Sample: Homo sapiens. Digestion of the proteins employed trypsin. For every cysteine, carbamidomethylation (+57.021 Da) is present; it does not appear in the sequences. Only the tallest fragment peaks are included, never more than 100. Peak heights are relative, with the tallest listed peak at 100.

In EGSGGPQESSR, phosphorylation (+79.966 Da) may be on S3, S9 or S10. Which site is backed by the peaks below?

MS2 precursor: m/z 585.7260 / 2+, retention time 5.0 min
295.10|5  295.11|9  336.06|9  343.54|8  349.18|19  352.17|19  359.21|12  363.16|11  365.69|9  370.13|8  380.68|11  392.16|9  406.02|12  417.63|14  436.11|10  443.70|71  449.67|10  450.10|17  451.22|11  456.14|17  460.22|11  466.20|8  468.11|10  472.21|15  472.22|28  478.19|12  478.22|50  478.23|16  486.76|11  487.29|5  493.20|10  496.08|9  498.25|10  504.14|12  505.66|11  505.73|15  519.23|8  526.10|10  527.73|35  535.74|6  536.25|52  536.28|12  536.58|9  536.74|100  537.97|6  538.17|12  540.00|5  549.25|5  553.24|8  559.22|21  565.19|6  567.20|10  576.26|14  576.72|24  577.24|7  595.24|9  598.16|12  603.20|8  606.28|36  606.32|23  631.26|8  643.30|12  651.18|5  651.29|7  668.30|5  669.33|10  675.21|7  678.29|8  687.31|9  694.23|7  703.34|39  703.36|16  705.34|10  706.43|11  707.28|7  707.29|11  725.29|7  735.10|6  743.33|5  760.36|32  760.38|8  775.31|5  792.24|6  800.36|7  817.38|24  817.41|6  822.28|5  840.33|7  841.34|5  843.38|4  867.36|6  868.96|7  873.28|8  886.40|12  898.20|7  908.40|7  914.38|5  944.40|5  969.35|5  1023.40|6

The site is S3, and the peptide is written EGS[Phospho]GGPQESSR. Putting the modification on S3 matches y_4 at 478.22, y_5 at 606.28 and y_6 at 703.34; putting it on S9 does not. Evidence: y_4 at 478.22, y_5 at 606.28 and y_6 at 703.34. Fits S3. Does not fit S10.

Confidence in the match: 99%
Peak identities: 349.18 [y_3 +SSR], 478.22 [y_4 +E], 606.28 [y_5 +Q], 703.34 [y_6 +P], 352.17 [y_6++], 760.36 [y_7 +G], 380.68 [y_7++], 817.38 [y_8 +G], 468.11 [b_5], 822.28 [b_8 +PQE], 460.22 [y_4-H2O], 743.33 [y_7-NH3], 800.36 [y_8-NH3], 886.40 [y_9-H3PO4], 443.70 [y_9-H3PO4++], 1023.40 [y_10-H2O], 472.21 [y_10-H3PO4++], 336.06 [b_3-H2O], 370.13 [b_5-H3PO4], 450.10 [b_5-H2O], 595.24 [b_7-H3PO4], 675.21 [b_7-H2O], 536.74 [precursor-H3PO4++], 576.72 [precursor-H2O++]